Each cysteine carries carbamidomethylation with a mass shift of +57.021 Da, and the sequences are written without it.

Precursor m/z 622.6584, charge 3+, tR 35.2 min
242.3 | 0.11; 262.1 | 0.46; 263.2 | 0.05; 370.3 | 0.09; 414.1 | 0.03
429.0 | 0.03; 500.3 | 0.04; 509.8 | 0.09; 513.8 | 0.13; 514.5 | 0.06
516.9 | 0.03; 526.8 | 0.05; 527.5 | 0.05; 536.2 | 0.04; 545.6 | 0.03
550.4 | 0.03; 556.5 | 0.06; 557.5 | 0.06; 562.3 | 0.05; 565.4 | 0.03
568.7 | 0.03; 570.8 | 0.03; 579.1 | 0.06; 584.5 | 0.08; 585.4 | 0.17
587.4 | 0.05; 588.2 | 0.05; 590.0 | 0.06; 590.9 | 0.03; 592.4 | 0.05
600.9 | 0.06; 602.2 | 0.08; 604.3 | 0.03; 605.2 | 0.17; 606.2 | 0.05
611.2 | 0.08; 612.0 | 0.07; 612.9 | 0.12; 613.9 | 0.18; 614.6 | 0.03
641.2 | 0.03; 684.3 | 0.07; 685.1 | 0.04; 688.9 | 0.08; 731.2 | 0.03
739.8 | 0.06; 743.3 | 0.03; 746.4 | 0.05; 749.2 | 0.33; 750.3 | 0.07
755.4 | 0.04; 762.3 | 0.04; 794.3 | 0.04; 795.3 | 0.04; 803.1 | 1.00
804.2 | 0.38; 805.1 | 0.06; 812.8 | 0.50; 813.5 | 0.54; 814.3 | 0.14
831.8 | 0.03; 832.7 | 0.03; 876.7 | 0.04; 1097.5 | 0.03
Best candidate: LKQESLDRYQDLDSR
Match confidence: very high
Mods: none; Cleavages seen: 8 of 14; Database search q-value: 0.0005
Ions assigned:
  242.3 b2
  262.1 y2
  370.3 b3
  526.8 y8++
  585.4 y14+++
  605.2 y5
  606.2 y5 isotope
  684.3 y11++
  688.9 b11++
  749.2 y12++
  803.1 b13++
  812.8 y13++

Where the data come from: Sample details: organism: Azotobacter chroococcum; strain: NCIMB 8003; material: cells. The proteins had been digested by trypsin. Spectra from Orbitrap Fusion, fragmentation method CID. Expect fragment mass errors of up to 0.5 m/z.